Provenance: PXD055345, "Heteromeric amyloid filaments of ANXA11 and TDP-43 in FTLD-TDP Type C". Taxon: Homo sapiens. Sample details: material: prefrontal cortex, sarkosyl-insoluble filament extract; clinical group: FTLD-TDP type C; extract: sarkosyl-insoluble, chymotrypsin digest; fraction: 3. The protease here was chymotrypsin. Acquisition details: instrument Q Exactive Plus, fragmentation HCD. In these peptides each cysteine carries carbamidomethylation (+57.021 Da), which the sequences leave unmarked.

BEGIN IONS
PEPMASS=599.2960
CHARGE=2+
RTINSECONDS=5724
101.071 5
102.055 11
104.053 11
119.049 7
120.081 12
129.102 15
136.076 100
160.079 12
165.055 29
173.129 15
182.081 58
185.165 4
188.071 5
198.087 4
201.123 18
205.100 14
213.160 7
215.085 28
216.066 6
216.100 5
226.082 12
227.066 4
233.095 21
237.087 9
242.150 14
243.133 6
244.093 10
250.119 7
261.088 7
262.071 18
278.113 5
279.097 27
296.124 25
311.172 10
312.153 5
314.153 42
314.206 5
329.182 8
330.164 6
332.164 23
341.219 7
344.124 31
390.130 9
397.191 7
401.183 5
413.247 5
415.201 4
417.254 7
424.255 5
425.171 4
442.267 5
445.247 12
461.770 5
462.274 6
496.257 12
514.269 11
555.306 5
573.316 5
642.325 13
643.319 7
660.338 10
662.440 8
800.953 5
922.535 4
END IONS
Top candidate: MTVLQSIENY (almost certain)
Elemental formula: C52H84N12O18S
Monoisotopic mass: 1196.5747 Da
Mass error: +2.3 ppm
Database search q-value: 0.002
From protein: Nck-associated protein 1 (NCKAP1, Q9Y2A7)
Observed mass: 1196.577 Da
Residues the ladder does not order: M1-T2, Q5-S6
Fragment ions: 182.081 is y1 +Y | 296.124 is y2 +N | 425.171 is y3 +E | 233.095 is b2 +MT | 332.164 is b3 +V | 445.247 is b4 +L | 660.338 is b6 +QS | 278.113 is y2-H2O | 279.097 is y2-NH3 | 215.085 is b2-H2O | 314.153 is b3-H2O | 642.325 is b6-H2O | 205.100 is a2 | 417.254 is a4 | 173.129 is TV-CO internal | 185.165 is VL-CO internal | 198.087 is QS-H2O internal | 201.123 is TV internal | 213.160 is VL internal | 216.100 is QS internal | 226.082 is EN-H2O internal | 242.150 is LQ internal | 243.133 is IE internal | 244.093 is EN internal | 311.172 is LQS-H2O internal | 312.153 is SIE-H2O internal | 314.206 is TVL internal | 329.182 is LQS internal | 330.164 is SIE internal | 341.219 is VLQ internal | 442.267 is TVLQ internal | 101.071 is imm(Q) | 102.055 is imm(E) | 104.053 is imm(M) | 136.076 is imm(Y)